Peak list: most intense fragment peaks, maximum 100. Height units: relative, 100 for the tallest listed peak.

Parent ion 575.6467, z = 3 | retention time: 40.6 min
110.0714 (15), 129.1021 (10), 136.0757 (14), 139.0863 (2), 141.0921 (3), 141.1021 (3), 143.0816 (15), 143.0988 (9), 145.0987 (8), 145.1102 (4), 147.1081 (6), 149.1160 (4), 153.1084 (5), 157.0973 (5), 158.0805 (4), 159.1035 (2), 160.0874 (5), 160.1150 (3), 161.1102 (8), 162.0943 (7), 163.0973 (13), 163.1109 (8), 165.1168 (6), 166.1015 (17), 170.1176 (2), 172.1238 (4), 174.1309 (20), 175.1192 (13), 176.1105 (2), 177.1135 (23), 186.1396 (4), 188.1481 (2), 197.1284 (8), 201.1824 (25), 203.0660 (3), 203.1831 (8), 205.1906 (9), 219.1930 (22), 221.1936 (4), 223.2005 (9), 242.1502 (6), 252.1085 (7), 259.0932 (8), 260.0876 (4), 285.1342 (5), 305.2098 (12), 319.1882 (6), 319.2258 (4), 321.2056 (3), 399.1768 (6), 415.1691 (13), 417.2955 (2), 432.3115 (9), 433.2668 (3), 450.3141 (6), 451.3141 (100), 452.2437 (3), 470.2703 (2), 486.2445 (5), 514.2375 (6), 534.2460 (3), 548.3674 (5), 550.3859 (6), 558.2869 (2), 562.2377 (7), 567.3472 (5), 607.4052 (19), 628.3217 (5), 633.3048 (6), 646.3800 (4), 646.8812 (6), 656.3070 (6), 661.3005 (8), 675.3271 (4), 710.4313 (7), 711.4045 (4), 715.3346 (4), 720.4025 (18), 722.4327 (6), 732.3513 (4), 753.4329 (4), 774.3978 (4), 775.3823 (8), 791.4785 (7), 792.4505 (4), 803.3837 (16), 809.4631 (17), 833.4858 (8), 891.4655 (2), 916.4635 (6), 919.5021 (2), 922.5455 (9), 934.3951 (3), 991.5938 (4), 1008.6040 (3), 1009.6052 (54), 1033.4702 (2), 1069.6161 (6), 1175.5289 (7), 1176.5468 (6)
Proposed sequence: AAVYNHFISDGVK(+304.21) (99%)
Mods: an iTRAQ 8-plex tag on K13; Formula: C72[13C]7H121N20[15N]O22; Protein match: Complement C3 (C3, Q2UVX4); Precursor neutral mass: 1723.918 Da; Residues the ladder does not order: Y4-H6
Assigned peaks:
mz,ion
110.07,imm H
136.08,imm Y
143.08,b2
242.15,b3
260.09,int SDG
305.21,tag ion
399.18,int NHF
415.17,int YNH
451.31,y1
514.24,int VYNH
550.39,y2
562.24,int YNHF
607.41,y3
628.32,a6
656.31,b6
722.43,y4
775.38,a7
792.45,y5-NH3
803.38,b7
809.46,y5
916.46,b8
922.55,y6
1069.62,y7
1175.53,b11

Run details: Material from Bos taurus was analysed. Recorded for this sample: material: serum; extract: abundant protein depletion (ProteoMiner), tryptic peptides. The digesting enzyme was trypsin. The mass spectrometer used was LTQ Orbitrap, with HCD as the fragmentation method.